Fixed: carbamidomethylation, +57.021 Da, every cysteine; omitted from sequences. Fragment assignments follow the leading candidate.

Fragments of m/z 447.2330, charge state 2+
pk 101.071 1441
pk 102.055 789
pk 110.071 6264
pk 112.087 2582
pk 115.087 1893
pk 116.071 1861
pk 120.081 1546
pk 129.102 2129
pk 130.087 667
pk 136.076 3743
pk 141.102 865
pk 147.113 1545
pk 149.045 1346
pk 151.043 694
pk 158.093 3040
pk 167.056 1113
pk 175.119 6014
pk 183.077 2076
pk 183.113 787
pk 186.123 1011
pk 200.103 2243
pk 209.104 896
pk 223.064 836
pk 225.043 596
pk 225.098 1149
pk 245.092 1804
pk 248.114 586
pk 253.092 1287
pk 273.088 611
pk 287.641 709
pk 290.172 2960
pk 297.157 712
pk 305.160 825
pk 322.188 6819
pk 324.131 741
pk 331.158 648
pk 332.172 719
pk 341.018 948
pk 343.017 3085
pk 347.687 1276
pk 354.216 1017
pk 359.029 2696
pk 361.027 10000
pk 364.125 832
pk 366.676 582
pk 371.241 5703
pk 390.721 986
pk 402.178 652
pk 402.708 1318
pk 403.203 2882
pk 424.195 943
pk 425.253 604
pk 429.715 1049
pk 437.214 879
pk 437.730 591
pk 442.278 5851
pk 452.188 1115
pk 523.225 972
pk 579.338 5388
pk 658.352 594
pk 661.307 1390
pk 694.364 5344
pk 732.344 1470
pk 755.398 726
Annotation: 175.12 is y1 +R, 371.24 is y3 +PV, 442.28 is y4 +A, 579.34 is y5 +H, 290.17 is y5^2, 694.36 is y6 +D, 347.69 is y6^2, 200.10 is b2 +AQ, 452.19 is b4 +DH, 523.23 is b5 +A, 158.09 is y1-17, 354.22 is y3-17, 425.25 is y4-17, 402.71 is y7-18^2, 403.20 is y7-17^2, 183.08 is b2-17, 424.20 is a4, 209.10 is int. HA, 225.10 is int. DH-28, 253.09 is int. DH, 324.13 is int. DHA, 101.07 is Q immonium, 110.07 is H immonium, 112.09 is R-17 immonium
Peptide matches:
1) AQDHAPVR 99%
Modifications: none | Chemical formula: C37H60N14O12 | Precursor mass error: -0.1 ppm | Intensity explained: 51% | Bond coverage: 5 of 7 | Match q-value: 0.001 | Protein's organism: Bombyx mori | Precursor neutral mass: 892.451 Da | Cleavage: one end was not made by the enzyme | Order taken from the database: A1-Q2, P6-V7

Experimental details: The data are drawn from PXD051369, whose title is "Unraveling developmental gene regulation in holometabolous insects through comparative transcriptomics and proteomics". Sample origin: Bombyx mori. Sample details: material: whole animal; time: egg, freshly laid (white); stage: egg. The peptides come from proteins digested with trypsin. Tandem mass spectra were obtained on Orbitrap Exploris 480 by means of HCD fragmentation.